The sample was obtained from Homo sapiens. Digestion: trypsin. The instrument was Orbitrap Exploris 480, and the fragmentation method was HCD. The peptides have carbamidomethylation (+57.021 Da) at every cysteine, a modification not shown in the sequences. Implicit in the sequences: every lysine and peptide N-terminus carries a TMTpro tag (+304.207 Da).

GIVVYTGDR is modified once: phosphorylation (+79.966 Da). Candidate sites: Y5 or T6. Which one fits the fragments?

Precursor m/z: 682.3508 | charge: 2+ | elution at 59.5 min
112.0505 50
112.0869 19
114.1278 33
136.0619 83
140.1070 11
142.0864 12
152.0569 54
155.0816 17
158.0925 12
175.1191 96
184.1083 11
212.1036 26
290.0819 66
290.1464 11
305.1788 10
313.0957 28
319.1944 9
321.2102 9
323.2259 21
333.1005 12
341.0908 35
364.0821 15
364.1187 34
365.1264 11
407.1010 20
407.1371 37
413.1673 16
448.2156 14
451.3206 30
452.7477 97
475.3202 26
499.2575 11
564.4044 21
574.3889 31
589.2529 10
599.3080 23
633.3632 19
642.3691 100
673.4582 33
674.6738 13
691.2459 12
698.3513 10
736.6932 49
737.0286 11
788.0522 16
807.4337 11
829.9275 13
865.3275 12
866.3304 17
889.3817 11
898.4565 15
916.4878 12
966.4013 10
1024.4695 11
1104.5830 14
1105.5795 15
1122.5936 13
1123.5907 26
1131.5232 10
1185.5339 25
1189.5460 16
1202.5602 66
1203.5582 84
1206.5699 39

With the modification at Y5, the peptide reads GIVVY[+79.9663]TGDR. The evidence from y4 at 448.2156 and b5 at 916.4878 fits Y5 and not T6.

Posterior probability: 99%
Peak annotations:
* 112.0869 = imm(R-17)
* 158.0925 = y1-17
* 175.1191 = y1
* 290.1464 = y2
* 448.2156 = y4
* 475.3202 = b2
* 574.3889 = b3
* 633.3632 = precursor-98^2
* 673.4582 = b4
* 691.2459 = y5
* 889.3817 = y7
* 916.4878 = b5